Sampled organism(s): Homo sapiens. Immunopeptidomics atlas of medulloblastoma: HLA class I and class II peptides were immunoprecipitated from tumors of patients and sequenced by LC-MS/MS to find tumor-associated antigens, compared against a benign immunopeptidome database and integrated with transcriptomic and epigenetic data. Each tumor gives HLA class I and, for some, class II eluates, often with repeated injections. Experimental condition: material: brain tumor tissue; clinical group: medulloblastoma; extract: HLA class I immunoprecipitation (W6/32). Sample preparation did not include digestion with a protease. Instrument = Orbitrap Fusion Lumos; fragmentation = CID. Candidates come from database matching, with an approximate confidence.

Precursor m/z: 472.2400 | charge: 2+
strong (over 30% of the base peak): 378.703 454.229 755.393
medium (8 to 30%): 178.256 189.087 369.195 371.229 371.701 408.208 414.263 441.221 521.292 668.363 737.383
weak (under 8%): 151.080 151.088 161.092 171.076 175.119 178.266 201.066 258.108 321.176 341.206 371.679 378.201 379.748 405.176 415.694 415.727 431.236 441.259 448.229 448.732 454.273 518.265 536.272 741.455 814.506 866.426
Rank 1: STSFISSSK, 99%
Mods: none
Formula: C40H66N10O16
Calculated monoisotopic mass: 942.4658 Da
Intensity explained: 37%
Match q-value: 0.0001
Precursor neutral mass: 942.465 Da
Order not shown by the fragments: S1-T2, S7-K9
Fragment annotation:
y3 321.176
y4 408.208
y5 521.292
y6 668.363
y7 755.393
y7++ 378.201
b2 189.087
b5 536.272
y7-H2O 737.383
y7-H2O++ 369.195
b2-H2O 171.076
b3-H2O 258.108
b4-H2O 405.176
b5-H2O 518.265
a2 161.092